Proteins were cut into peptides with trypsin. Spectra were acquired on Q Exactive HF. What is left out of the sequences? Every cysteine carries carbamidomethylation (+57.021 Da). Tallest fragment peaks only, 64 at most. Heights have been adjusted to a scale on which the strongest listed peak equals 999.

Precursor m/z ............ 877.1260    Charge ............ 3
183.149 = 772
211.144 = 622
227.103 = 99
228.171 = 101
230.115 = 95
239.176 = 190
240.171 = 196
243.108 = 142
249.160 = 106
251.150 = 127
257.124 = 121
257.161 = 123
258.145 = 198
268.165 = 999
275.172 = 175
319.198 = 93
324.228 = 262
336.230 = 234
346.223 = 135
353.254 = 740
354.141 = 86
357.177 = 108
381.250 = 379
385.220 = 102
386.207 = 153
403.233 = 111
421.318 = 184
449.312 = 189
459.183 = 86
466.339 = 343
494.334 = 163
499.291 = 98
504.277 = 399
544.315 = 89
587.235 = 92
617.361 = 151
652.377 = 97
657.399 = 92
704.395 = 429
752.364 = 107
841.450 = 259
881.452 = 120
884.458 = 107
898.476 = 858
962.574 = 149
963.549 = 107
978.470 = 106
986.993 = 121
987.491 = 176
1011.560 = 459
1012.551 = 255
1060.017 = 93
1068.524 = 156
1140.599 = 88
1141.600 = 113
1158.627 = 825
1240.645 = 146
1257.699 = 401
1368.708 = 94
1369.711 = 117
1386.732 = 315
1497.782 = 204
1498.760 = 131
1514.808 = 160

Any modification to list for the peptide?
No, none to report.

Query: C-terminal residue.
Lysine (K).

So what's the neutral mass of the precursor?
2628.356 Da, found by subtracting 1.00728 from the m/z and multiplying the difference by 3.

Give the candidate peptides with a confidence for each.
LGPLLYSENQQEVFLGHSITQQK (0.98)

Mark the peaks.
  275.17 y(2)
  403.23 y(3)
  504.28 y(4)
  617.36 y(5)
  704.40 y(6)
  841.45 y(7)
  898.48 y(8)
  1011.56 y(9)
  1158.63 y(10)
  1257.70 y(11)
  1386.73 y(12)
  1514.81 y(13)
  986.99 y(17) 2+
  1068.52 y(18) 2+
  268.17 b(3)
  381.25 b(4)
  494.33 b(5)
  657.40 b(6)
  257.16 y(2)-H2O
  258.15 y(2)-NH3
  385.22 y(3)-H2O
  386.21 y(3)-NH3
  881.45 y(8)-NH3
  1141.60 y(10)-NH3
  1369.71 y(12)-NH3
  1497.78 y(13)-NH3
  978.47 y(17)-NH3 2+
  1060.02 y(18)-NH3 2+
  240.17 a(3)
  353.25 a(4)
  466.34 a(5)
  183.15 int(PL-CO)
  211.14 int(PL)
  230.12 int(TQ)
  243.11 int(NQ)
  257.12 int(QQ)
  324.23 int(PLL)
  357.18 int(QEV)
  459.18 int(SENQ)
  987.49 y(17) 2+ M+1

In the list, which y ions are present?
y2, y3, y4, y5, y6, y7, y8, y9, y10, y11, y12, y13, y17 and y18.

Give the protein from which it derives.
ATP-dependent zinc metalloprotease FtsH (ftsH, A0A1I7MZQ3, Hyphomicrobium facile), residues 521 to 543.

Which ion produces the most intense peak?
The ion b(3) accounts for m/z 268.165: the first 3 residues (LGP), charge 1+.

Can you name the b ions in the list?
b3, b4, b5 and b6.